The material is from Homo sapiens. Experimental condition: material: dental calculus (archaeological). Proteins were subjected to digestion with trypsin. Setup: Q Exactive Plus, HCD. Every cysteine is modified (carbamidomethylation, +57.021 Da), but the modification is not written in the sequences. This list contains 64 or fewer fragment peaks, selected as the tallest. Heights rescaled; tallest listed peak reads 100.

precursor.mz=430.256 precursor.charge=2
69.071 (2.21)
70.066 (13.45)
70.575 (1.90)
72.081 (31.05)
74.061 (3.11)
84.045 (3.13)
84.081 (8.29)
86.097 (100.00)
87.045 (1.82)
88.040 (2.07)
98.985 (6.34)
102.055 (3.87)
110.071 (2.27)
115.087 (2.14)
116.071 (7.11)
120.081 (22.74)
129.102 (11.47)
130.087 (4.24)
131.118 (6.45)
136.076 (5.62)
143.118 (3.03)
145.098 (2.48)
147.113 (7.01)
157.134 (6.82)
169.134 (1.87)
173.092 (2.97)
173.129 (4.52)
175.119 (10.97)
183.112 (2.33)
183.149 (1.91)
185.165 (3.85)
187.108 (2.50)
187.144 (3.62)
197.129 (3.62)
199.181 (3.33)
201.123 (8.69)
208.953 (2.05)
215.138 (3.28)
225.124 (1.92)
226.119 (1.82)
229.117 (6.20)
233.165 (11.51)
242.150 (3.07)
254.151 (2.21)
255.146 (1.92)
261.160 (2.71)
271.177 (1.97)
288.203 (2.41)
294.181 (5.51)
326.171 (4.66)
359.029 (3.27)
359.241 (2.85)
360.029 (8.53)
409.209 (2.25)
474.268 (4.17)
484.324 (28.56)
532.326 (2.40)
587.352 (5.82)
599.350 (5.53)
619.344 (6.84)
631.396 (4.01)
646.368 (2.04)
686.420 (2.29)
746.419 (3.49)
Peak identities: no ion series assigned
Putative peptide: none found
Measured neutral mass: 858.497 Da